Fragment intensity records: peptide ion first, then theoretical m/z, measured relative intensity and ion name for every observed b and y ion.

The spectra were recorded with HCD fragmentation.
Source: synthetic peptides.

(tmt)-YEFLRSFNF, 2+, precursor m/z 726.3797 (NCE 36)
669.345  100% "b3"
522.276  59% "b2"
782.429  57% "b4"
1059.526  46% "y8"
930.483  43% "y7"
783.415  35% "y6"
643.840  33% "b8^2"
469.768  32% "b5^2"
393.234  25% "b1"
670.331  25% "y5"
280.129  14% "y2"
586.819  10% "b7^2"
166.086  8% "y1"
513.284  8% "b6^2"

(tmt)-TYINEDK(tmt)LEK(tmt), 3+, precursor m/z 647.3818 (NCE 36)
488.334  100% "y4^2"
965.478  44% "b6"
376.276  30% "y1"
805.464  28% "y9^2"
494.281  21% "b2"
331.218  19% "b1"
505.318  17% "y2"
667.390  17% "y7^2"
723.932  15% "y8^2"
661.871  14% "b7^2"
782.935  14% "b9^2"
545.847  12% "y5^2"
607.365  12% "b3"
618.402  12% "y3"
850.451  10% "b5"
718.414  7% "b8^2"
721.408  7% "b4"
610.369  6% "y6^2"

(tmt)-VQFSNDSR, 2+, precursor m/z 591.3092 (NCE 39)
262.151  100% "y2"
920.468  35% "b6"
329.239  16% "b1"
457.297  16% "b2"
175.119  12% "y1"
604.366  8% "b3"
853.380  8% "y7"
691.398  5% "b4"
725.321  4% "y6"
1007.500  4% "b7"
805.441  3% "b5"
578.253  2% "y5"
377.178  1% "y3"

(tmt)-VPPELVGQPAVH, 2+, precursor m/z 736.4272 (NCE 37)
156.077  100% "y1"
329.239  58% "b1"
423.235  30% "y4"
765.471  30% "b5"
255.145  24% "y2"
652.387  22% "b4"
1049.619  14% "b8"
864.539  9% "b6"
921.561  8% "b7"
1143.616  8% "y11"
572.311  5% "y11^2"
608.315  5% "y6"
326.182  4% "y3"
1217.709  4% "b10"
426.291  3% "b2"
707.383  2% "y7"
820.468  2% "y8"
1316.778  2% "b11"
1046.563  1% "y10"

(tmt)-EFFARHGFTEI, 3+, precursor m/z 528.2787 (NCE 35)
653.350  100% "b3"
611.322  99% "b8^2"
537.788  98% "b7^2"
726.367  94% "b10^2"
661.846  65% "b9^2"
132.102  61% "y1"
440.748  28% "b5^2"
509.277  22% "b6^2"
359.213  19% "b1"
506.281  16% "b2"
880.488  7% "b5"
724.387  6% "b4"
261.145  4% "y2"
362.192  2% "y3"

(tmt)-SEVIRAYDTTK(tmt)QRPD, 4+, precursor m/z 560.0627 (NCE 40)
582.317  100% "b8^2"
537.809  89% "y7^2"
545.313  84% "b3"
446.245  53% "b2"
231.098  47% "y2"
574.998  32% "b11^3"
712.373  32% "y10^2"
617.684  26% "b12^3"
407.753  21% "b5^2"
676.854  21% "y9^2"
595.322  16% "y8^2"
598.002  16% "y13^3"
658.397  16% "b4"
632.840  11% "b9^2"
317.202  5% "b1"
387.199  5% "y3"
443.271  5% "b6^2"
487.285  5% "y6^2"
515.257  5% "y4"
524.803  5% "b7^2"
683.364  5% "b10^2"

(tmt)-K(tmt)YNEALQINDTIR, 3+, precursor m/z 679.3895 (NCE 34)
653.382  100% "b7^2"
532.811  88% "b5^2"
497.292  76% "b4^2"
389.251  70% "y3"
589.353  66% "b6^2"
175.119  43% "y1"
824.459  33% "b10^2"
731.405  25% "y6"
432.771  23% "b3^2"
618.321  23% "y5"
709.924  22% "b8^2"
859.463  19% "y7"
972.547  15% "y8"
294.218  13% "b1^2"
1043.584  13% "y9"
375.749  11% "b2^2"
766.945  9% "b9^2"
931.525  9% "b12^2"
288.203  7% "y2"
504.278  6% "y4"
874.983  6% "b11^2"
1064.614  5% "b5"
587.428  4% "b1"
993.577  4% "b4"
1172.627  3% "y10"
1177.698  3% "b6"
1286.670  3% "y11"
1449.733  3% "y12"
864.534  2% "b3"
430.235  1% "y7^2"
750.491  1% "b2"
1305.757  1% "b7"

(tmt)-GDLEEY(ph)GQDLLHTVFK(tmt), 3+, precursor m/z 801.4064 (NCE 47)
402.219  100% "b2"
523.344  70% "y2"
644.345  64% "b4"
773.388  63% "b5"
376.276  59% "y1"
515.303  41% "b3"
622.413  39% "y3"
723.460  38% "y4"
1316.525  19% "b9"
1016.418  16% "b6"
487.305  12% "y6^2"
287.192  11% "b1"
860.519  10% "y5"
1073.439  7% "b7"
1201.498  5% "b8"
1429.609  3% "b10"
973.603  2% "y6"
430.763  1% "y5^2"

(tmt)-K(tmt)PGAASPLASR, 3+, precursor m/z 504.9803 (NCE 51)
175.119  100% "y1"
442.292  68% "b5^2"
406.773  61% "b4^2"
485.808  46% "b6^2"
926.505  40% "y10"
543.325  32% "y5"
587.428  31% "b1"
371.255  26% "b3^2"
294.218  18% "b1^2"
333.188  18% "y3"
829.453  17% "y9"
262.151  15% "y2"
630.357  12% "y6"
446.272  11% "y4"
351.201  9% "y7^2"
701.394  7% "y7"
772.431  6% "y8"
272.166  5% "y5^2"
883.577  4% "b5"
970.609  3% "b6"
342.744  2% "b2^2"
534.334  2% "b7^2"
741.502  2% "b3"
812.539  2% "b4"